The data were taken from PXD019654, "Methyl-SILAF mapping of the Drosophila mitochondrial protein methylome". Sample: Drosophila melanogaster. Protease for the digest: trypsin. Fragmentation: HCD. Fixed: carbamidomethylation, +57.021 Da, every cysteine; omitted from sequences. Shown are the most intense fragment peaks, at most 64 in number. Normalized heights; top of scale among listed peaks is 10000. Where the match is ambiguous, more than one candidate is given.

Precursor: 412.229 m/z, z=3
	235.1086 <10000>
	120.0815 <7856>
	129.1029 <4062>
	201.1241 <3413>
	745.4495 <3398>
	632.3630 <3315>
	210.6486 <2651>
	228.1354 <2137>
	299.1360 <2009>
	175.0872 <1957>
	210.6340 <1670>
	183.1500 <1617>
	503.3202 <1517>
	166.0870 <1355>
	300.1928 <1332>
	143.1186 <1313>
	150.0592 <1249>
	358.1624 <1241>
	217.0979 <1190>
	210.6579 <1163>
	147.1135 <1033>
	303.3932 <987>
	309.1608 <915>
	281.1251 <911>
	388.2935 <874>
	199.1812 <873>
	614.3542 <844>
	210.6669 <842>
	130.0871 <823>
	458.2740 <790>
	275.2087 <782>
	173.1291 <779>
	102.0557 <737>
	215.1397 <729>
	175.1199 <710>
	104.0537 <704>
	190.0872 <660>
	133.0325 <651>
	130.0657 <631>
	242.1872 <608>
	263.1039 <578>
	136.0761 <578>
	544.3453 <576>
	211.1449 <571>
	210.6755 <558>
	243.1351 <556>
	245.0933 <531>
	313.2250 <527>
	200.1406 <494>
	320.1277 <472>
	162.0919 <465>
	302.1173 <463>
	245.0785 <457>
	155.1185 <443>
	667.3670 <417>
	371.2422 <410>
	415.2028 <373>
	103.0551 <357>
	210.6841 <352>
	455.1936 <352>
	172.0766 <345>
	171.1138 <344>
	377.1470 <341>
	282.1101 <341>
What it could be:
#1 DFGGLIEDLKK (firm, 99%)
Mods: none
Calculated mass: 1233.6605 Da
Intensity explained: 55%
Bonds covered: 9 of 10
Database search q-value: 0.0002
Termini: one end was not made by the enzyme
Identified fragments:
  235.11 a2
  120.08 imm F
  129.10 y1-H2O
  745.45 y6
  632.36 y5
  228.14 internal GGL
  503.32 y4
  143.12 internal GL-CO
  358.16 internal IED
  147.11 y1
  388.29 y3
  614.35 y5-H2O
  130.09 y1-NH3
  275.21 y2
  102.06 imm E
  215.14 internal IE-CO
  242.19 internal LK
  263.10 b2
  243.14 internal IE
  245.09 b2-H2O
  320.13 b3
  302.12 b3-H2O
  245.08 internal ED
  171.11 internal GL
  377.15 b4